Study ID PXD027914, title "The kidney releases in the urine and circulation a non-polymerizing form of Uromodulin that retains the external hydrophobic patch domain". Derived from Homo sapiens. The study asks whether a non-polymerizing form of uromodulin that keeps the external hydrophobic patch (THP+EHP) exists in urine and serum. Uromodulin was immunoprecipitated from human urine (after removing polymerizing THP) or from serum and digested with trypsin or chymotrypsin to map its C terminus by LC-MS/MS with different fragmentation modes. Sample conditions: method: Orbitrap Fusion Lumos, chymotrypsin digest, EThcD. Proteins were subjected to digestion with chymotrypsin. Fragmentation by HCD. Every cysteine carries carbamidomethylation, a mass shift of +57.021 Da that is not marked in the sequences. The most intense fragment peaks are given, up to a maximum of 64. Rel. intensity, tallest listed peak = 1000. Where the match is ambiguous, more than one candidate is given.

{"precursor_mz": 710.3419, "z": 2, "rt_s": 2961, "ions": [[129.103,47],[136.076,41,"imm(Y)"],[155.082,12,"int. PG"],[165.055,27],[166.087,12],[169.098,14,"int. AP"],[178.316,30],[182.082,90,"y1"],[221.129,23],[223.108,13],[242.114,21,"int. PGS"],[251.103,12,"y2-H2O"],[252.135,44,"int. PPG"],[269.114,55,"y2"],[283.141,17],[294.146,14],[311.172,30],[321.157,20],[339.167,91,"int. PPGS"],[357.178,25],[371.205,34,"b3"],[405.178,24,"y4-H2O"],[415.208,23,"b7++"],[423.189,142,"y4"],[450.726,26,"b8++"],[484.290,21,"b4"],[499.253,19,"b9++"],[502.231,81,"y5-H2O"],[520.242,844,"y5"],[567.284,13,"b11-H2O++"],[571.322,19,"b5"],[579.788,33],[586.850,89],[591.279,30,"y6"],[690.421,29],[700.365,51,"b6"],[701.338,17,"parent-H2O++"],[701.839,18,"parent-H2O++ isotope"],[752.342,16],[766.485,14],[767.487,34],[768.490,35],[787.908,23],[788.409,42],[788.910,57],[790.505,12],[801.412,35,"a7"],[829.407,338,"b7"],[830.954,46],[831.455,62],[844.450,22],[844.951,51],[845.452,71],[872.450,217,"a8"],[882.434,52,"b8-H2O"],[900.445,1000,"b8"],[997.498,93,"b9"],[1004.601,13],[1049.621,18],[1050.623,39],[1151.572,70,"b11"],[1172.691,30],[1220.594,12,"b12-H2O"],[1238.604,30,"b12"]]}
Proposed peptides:
- RVN[+0.9840]LSEEAPPGSY (98%)
Modifications: deamidation on N3
Molecular formula: C61H94N16O23
Theoretical neutral mass: 1418.6678 Da
Precursor mass error: +1.0 ppm
Matched intensity: 78%
Precursor neutral mass: 1418.669 Da
Residues the ladder does not order: R1-N3, P10-G11